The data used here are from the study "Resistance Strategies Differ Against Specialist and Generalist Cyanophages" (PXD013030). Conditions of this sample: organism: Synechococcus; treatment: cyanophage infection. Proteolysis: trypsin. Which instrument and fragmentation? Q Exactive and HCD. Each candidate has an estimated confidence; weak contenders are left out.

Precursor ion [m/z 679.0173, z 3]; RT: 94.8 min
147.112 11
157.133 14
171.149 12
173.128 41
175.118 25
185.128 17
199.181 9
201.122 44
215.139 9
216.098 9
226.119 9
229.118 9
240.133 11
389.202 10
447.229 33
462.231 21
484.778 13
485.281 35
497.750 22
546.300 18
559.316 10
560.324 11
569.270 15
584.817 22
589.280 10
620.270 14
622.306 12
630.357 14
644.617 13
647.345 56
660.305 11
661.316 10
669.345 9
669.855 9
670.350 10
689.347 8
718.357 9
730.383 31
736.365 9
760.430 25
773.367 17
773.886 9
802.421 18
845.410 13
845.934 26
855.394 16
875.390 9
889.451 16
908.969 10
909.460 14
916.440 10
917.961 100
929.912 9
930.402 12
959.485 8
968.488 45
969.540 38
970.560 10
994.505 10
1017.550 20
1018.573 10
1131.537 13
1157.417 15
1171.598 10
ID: VTGSSGNTEKGSLITVSGGARG
Chance of being right: 90%
Mods: none
Molecular formula: C82H143N27O33
Precursor error: -2.0 ppm
Share of listed intensity explained: 27%
Bond coverage: 5 of 21
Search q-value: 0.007
Observed mass: 2034.030 Da
Marked peaks: 917.961 = y20++; 968.488 = y21++; 201.122 = b2; 173.128 = a2; 845.934 = y18++; 802.421 = y17++; 889.451 = y19++; 240.133 = b3-H2O; 959.485 = y21-H2O++
Apparently also in the isolation window: LINTADPSTGVGGR/2 at m/z 679.36, with 175.118 = y1; 546.300 = y6; 730.383 = y8; 845.410 = y9; 916.440 = y10; 1131.537 = y12